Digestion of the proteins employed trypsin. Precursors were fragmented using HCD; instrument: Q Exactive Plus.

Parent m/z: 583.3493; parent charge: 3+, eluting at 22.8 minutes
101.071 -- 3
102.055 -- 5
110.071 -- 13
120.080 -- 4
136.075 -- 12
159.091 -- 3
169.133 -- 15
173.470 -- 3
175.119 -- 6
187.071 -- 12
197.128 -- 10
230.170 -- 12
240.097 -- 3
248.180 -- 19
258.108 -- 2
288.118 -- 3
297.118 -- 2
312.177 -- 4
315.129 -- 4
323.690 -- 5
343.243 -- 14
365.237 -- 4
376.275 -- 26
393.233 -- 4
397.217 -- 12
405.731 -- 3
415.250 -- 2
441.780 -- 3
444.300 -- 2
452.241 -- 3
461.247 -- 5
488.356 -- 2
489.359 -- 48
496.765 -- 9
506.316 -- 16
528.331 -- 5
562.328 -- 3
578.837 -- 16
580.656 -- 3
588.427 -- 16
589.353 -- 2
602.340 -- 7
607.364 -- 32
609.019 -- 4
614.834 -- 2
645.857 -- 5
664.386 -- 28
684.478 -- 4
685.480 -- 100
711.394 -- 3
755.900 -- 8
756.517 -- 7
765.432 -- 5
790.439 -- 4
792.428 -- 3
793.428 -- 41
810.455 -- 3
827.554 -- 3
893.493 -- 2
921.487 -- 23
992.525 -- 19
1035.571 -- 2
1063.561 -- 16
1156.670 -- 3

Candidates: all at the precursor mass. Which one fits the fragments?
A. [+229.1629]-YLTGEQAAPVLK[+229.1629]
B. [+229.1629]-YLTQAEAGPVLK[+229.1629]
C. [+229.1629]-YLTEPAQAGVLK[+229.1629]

A
Matched b and y fragment ions: 15 for A, 9 for B and 6 for C.

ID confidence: almost certain, 99%
Explained peaks: 101.07 -> Q immonium, 102.06 -> E immonium, 136.08 -> Y immonium, 169.13 -> internal-PV-CO, 187.07 -> internal-GE, 197.13 -> internal-PV, 230.17 -> tag ion, 240.10 -> internal-EQ-H2O, 258.11 -> internal-EQ, 288.12 -> internal-TGE, 297.12 -> internal-GEQ-H2O, 315.13 -> internal-GEQ, 343.24 -> y4(2+), 365.24 -> a1, 376.28 -> y1, 393.23 -> b1, 489.36 -> y2, 506.32 -> b2, 588.43 -> y3, 589.35 -> b3-H2O, 607.36 -> b3, 664.39 -> b4, 685.48 -> y4, 756.52 -> y5, 765.43 -> a5, 793.43 -> b5, 827.55 -> y6, 893.49 -> a6, 921.49 -> b6, 992.53 -> b7, 1035.57 -> a8, 1063.56 -> b8